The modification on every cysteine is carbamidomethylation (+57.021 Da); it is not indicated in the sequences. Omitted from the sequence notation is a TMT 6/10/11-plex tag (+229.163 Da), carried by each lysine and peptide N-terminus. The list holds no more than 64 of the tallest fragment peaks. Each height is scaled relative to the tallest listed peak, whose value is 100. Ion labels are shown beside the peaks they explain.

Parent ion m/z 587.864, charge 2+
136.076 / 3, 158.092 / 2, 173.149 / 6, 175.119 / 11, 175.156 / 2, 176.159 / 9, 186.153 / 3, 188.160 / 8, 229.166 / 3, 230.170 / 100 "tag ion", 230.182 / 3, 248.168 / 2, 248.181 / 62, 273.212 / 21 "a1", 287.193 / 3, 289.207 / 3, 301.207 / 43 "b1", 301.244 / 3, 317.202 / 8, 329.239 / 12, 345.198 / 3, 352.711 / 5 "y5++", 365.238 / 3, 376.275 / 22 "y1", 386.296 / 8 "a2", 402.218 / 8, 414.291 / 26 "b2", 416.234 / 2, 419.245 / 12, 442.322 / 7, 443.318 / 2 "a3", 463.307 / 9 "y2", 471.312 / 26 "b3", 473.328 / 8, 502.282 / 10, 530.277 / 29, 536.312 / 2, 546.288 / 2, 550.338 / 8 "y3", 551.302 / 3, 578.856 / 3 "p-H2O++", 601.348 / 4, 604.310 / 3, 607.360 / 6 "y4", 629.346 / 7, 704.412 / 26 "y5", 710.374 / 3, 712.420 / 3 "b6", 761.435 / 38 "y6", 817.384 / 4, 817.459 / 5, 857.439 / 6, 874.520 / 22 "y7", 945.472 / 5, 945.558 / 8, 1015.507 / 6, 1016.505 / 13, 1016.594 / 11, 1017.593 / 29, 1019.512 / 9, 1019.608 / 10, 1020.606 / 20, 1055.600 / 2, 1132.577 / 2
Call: ALGPGSSK [confident]
Modifications: only the fixed ones
Protein: Synergin gamma (SYNRG, Q9UMZ2)
Location: 229-236
Species: Homo sapiens
Precursor neutral mass: 1173.713 Da

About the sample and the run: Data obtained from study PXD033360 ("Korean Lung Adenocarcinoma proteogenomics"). The sample analysed here came from Homo sapiens. Sample details: material: lung tissue; clinical group: never-smoker lung adenocarcinoma without EGFR or ALK alteration; extract: tryptic peptides, high-pH reversed-phase fraction, global proteome; fraction: 12. Enzyme used for proteolysis: trypsin. Mass spectrometer Q Exactive, fragmentation HCD.